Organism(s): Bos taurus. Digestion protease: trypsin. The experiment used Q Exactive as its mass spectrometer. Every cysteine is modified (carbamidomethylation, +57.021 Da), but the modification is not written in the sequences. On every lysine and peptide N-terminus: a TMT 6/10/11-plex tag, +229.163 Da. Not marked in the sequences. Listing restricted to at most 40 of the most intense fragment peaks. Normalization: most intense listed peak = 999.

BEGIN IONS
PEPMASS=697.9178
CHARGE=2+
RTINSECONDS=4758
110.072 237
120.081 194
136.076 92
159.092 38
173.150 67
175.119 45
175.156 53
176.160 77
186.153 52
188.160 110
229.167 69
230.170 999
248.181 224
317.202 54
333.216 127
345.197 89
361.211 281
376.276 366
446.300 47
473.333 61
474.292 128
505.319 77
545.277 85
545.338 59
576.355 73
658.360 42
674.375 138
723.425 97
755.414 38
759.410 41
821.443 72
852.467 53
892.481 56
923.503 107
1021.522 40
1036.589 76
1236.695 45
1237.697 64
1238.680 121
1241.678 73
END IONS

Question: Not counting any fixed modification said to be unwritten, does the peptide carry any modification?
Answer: No modifications to list.

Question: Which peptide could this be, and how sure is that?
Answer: DAEITFIK
Estimated probability: 99%

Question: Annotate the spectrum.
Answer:
- 230.170: whole tag
- 376.276: y1
- 120.081: immonium F
- 345.197: b1
- 545.277: b3
- 317.202: a1
- 658.360: b4
- 759.410: b5
Likely co-fragmented peptide: MIAEFAEK, charge 2, m/z 698.90; its peaks: b2 474.292, y2 505.319, y3 576.355, b4 674.375, y4 723.425, b5 821.443, y5 852.467, b6 892.481, y6 923.503, b7 1021.522, y7 1036.589